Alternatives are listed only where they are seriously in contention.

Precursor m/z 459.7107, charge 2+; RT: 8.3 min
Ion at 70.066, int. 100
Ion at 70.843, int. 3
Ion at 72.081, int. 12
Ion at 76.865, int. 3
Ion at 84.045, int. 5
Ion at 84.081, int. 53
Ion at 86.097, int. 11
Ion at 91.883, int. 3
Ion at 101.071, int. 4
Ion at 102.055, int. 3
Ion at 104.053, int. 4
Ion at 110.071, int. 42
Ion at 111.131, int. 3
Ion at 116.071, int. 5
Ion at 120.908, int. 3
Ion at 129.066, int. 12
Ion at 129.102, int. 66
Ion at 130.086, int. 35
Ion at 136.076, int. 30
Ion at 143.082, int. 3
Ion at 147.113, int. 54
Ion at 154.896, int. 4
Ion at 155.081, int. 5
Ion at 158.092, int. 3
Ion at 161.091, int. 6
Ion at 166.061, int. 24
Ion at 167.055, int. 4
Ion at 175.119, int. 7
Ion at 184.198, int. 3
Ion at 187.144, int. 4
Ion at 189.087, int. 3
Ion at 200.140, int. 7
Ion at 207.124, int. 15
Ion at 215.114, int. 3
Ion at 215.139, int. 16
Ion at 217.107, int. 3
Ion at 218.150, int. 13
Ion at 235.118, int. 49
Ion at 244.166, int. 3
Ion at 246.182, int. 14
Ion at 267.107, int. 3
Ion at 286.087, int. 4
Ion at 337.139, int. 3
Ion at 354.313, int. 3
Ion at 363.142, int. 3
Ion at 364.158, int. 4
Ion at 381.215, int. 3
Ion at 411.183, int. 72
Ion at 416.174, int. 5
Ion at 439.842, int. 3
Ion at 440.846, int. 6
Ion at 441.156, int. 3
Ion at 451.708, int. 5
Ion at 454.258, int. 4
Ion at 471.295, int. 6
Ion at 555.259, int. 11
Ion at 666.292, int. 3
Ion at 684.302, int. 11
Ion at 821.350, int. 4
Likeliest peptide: PHEC[Propionamide]YAK (confidence 0.99)
Molecular formula: C40H59N11O12S | Calculated monoisotopic mass: 917.4065 Da | Matched intensity: 74% | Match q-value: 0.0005 | From protein: Albumin (ALB, P02768) | Location: 390-396 | Taxon: Homo sapiens | Precursor neutral mass: 917.407 Da | Residues the ladder does not order: none
Assignments: 70.07 = Imm-P, 84.05 = Imm-E-H2O, 84.08 = Imm-K-NH3, 102.06 = Imm-E, 110.07 = Imm-H, 129.10 = y1-H2O, 130.09 = y1-NH3, 136.08 = Imm-Y, 147.11 = y1, 200.14 = y2-H2O, 207.12 = a2, 217.11 = b2-H2O, 218.15 = y2, 235.12 = b2, 267.11 = int HE, 364.16 = b3, 381.22 = y3, 411.18 = y6++, 441.16 = int HEC[Propionamide], 555.26 = y4, 666.29 = y5-H2O, 684.30 = y5

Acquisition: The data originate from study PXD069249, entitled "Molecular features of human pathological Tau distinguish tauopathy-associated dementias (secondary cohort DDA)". The sample is from Homo sapiens. Experimental condition: material: brain tissue, Brodmann area 39; extract: sarkosyl-insoluble fraction; clinical group: progressive supranuclear palsy. Proteins were subjected to digestion with trypsin. Measured on Q Exactive HF (HCD).